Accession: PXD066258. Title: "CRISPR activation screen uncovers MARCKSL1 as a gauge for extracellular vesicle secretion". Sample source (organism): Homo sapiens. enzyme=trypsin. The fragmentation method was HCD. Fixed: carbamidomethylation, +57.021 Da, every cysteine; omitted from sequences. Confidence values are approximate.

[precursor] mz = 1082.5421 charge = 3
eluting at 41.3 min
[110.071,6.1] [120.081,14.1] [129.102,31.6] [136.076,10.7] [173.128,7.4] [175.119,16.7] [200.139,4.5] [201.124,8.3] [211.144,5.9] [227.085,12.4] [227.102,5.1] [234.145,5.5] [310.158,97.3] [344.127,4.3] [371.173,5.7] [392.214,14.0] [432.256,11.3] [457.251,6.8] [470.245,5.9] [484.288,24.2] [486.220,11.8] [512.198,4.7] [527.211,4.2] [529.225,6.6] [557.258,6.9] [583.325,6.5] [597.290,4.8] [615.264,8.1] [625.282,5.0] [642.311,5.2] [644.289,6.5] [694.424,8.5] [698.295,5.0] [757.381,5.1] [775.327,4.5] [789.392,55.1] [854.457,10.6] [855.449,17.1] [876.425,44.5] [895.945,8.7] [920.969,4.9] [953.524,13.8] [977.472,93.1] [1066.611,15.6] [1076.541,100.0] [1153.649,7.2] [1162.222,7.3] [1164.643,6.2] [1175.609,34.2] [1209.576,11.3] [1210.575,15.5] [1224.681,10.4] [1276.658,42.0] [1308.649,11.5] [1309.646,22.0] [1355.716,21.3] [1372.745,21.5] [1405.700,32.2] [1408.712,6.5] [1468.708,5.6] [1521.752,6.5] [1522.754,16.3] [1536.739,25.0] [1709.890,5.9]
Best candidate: VAKGQPLCVLSAMK[Biotin]METVVTSPMEGTVR (90%)
Modified residues: biotinylation on K14
Formula: C138H237N37O42S5
Monoisotopic mass: 3244.6150 Da
Precursor error: -3.3 ppm
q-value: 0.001
From protein: Pyruvate carboxylase, mitochondrial (PC, P11498)
Residues: 1131-1158
Taxon: Homo sapiens
Assigned peaks:
- y(1), 175.12
- y(4), 432.26
- y(7), 789.39
- y(8), 876.43
- y(9), 977.47
- y(10), 1076.54
- y(11), 1175.61
- y(12), 1276.66
- y(13), 1405.70
- y(14), 1536.74
- b(5), 484.29
- b(7), 694.42
- b(8), 854.46
- b(9), 953.52
- b(10), 1066.61
- b(11), 1153.65
- b(12), 1224.68
- b(13), 1355.72
- b(14), 1709.89
- b(14)^2+, 855.45
- b(15)^2+, 920.97
- internal LS-CO, 173.13
- internal AK, 200.14
- internal LS, 201.12
- internal PL, 211.14
- internal PLC, 371.17
- internal PLCV, 470.25
- internal MK[Biotin], 486.22
- internal AMK[Biotin], 557.26
- internal PLCVL, 583.33
- internal K[Biotin]ME, 615.26
- internal SAMK[Biotin], 644.29